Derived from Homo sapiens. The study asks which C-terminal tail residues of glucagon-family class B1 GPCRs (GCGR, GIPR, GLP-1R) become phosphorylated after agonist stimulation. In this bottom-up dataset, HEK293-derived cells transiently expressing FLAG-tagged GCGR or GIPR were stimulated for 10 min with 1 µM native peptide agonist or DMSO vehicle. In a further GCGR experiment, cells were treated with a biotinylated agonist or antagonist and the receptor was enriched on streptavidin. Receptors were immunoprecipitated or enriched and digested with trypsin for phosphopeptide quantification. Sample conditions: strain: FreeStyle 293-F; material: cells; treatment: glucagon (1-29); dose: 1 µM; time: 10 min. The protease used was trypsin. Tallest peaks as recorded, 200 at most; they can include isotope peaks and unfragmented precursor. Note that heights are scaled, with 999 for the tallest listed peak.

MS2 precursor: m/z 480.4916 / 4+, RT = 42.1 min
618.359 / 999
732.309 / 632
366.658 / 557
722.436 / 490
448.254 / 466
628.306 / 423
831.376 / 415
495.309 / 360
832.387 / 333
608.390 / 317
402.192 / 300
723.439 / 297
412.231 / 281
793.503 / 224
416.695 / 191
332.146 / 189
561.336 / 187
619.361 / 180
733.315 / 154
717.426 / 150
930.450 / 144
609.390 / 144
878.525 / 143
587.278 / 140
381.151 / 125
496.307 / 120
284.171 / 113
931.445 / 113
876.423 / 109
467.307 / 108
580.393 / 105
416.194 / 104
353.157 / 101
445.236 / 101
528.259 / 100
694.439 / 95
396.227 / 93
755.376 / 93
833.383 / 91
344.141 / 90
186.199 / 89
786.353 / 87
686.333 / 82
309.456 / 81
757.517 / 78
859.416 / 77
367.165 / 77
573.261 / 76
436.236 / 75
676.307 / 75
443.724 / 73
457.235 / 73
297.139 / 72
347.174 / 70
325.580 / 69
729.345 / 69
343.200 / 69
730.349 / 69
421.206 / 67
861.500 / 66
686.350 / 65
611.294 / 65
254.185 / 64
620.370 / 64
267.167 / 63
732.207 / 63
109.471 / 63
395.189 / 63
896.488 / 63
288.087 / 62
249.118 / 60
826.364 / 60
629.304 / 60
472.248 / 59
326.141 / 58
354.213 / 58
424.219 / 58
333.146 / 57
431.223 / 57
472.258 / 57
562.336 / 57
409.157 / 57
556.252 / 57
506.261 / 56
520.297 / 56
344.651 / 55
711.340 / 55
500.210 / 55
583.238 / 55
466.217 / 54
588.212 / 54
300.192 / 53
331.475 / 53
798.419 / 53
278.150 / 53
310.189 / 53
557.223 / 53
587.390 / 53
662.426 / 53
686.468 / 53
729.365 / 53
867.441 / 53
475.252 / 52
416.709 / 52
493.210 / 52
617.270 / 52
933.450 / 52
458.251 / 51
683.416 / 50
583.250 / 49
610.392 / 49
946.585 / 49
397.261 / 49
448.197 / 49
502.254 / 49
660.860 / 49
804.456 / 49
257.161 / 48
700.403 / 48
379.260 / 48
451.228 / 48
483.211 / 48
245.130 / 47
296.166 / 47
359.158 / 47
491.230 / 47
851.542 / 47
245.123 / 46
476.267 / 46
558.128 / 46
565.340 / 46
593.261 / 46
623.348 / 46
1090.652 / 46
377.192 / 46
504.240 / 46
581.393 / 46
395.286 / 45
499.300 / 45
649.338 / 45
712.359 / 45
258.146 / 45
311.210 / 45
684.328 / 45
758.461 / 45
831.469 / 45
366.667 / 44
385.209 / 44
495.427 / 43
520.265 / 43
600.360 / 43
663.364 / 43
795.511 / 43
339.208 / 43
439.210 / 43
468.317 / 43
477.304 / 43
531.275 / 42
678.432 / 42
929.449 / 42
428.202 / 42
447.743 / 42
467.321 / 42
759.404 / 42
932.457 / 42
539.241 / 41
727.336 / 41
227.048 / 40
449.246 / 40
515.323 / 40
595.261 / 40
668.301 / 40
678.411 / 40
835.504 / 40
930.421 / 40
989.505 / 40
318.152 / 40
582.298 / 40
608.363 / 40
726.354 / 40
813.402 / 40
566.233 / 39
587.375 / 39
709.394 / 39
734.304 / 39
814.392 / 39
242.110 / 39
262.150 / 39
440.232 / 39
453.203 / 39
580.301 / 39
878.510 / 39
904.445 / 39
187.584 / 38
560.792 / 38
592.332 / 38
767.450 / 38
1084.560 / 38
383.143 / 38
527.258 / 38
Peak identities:
mz,ion
284.171,y2 +HK
412.231,y4 +GA
527.258,y5 +D
628.306,y6 +T
729.345,y7 +T
876.423,y8 +F
989.505,y9 +L
332.146,b2 +(cam)-HH
445.236,b3 +L
502.254,b4 +G
617.270,b5 +D
732.309,b6 +D
366.658,b6^2
831.376,b7 +V
416.194,b7^2
930.450,b8 +V
431.223,b11^3 +LFT
711.340,y7-H2O
381.151,internal-DGAH
333.146,b2 isotope
733.315,b6 isotope
931.445,b8 isotope
Leading candidate: (cam)-HHLGDDVVLFTTDGAHK
Estimated probability: 60%
Alternatives: HH(cam)LGDDVVLFTTDGAHK - 5%; H(cam)HLGDDVVLFTTDGAHK - 5%; none of these - 30%
The doubt is over which residue is modified.
Neutral mass: 1917.937 Da